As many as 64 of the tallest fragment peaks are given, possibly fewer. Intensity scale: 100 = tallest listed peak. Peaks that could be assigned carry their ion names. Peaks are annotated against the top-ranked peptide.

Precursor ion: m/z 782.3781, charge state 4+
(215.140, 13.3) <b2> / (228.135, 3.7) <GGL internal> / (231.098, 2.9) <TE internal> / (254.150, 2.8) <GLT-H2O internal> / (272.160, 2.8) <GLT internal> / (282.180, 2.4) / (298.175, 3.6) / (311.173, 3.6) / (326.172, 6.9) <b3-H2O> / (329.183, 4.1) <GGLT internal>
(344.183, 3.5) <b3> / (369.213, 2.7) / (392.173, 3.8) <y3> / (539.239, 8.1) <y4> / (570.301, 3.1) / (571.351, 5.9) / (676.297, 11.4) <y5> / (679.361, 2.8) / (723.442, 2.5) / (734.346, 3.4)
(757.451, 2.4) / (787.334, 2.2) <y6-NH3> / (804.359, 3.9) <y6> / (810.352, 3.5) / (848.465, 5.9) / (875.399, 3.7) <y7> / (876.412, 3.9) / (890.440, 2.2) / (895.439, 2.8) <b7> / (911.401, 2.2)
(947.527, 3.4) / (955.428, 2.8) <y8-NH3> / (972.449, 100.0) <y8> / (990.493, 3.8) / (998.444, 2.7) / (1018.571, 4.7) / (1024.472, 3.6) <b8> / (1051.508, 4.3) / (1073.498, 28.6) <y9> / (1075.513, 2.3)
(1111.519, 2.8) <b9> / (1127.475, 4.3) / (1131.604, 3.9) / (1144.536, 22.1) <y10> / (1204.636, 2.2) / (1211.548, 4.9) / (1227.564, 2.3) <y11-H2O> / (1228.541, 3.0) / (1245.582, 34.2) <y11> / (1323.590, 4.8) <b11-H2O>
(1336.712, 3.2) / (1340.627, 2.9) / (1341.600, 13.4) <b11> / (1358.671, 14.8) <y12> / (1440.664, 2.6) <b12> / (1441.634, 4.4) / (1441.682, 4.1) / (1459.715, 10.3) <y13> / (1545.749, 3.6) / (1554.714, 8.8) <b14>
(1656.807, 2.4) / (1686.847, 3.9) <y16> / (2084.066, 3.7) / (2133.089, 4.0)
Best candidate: ITELDWHESTEVGGLTLTATPAQHFC(+57.02)GR
Probability correct: 99%
Modifications: carbamidomethylation on C26 | Calculated mass: 3125.4876 Da | Intensity explained: 74% | Residues whose order the peaks leave open: I1-T2, L4-H7, T10-E11, C26-R28

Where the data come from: The sample originates from Streptomyces rimosus subsp. rimosus. Sample conditions: material: cells. The digest was prepared with trypsin. Acquisition instrument: Q Exactive HF. Peaks come from MaxQuant's processed lists, in which most multiply charged fragments are given as 1+.